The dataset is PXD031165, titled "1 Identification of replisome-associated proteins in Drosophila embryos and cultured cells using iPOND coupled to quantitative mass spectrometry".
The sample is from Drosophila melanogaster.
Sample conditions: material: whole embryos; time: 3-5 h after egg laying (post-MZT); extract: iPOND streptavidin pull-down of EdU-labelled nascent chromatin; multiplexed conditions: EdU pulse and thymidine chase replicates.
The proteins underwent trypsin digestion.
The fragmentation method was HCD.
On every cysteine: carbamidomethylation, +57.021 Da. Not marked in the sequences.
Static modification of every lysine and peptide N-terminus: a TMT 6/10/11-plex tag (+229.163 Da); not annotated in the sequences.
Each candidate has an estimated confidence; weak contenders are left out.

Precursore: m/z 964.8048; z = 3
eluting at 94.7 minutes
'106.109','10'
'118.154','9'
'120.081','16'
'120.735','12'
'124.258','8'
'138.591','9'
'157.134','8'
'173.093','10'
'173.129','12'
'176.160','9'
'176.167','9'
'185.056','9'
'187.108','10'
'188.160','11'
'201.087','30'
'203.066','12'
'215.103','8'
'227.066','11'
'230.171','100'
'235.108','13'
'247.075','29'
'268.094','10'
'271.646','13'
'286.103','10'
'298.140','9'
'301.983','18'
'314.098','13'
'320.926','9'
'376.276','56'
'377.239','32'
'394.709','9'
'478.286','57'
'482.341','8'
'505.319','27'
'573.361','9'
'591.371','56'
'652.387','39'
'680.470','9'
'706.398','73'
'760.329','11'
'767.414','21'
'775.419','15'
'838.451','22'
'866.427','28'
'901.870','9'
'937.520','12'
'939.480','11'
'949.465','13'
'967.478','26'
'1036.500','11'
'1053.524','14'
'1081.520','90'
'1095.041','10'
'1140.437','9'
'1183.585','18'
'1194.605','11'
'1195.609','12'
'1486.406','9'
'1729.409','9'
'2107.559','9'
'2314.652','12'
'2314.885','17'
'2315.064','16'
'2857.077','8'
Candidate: FTIDCTNIAEDSIMDVADFEK (firm, 99%)
Modified residues: only the fixed ones; Elemental formula: C120[13C]8H200N26[15N]2O43S2; Precursor error: -1.7 ppm; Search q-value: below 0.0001; Protein's organism: Drosophila melanogaster; Order taken from the database: A9-I13, M14-D15
Fragment ions:
230.171 whole tag
1081.520 b7
706.398 b4
478.286 b2
376.276 y1
591.371 b3
652.387 y3
377.239 b1
201.087 int. AE
247.075 int. MD
866.427 b5
505.319 y2
967.478 b6
838.451 y5
767.414 y4
1183.585 y8
120.081 F immonium
1053.524 a7
949.465 b6-H2O
937.520 y6
203.066 int. DS
1195.609 b8 M+1
939.480 a6
1194.605 b8
187.108 int. DV-CO
173.093 int. AE-CO
573.361 b3-H2O
185.056 int. DS-H2O
215.103 int. DV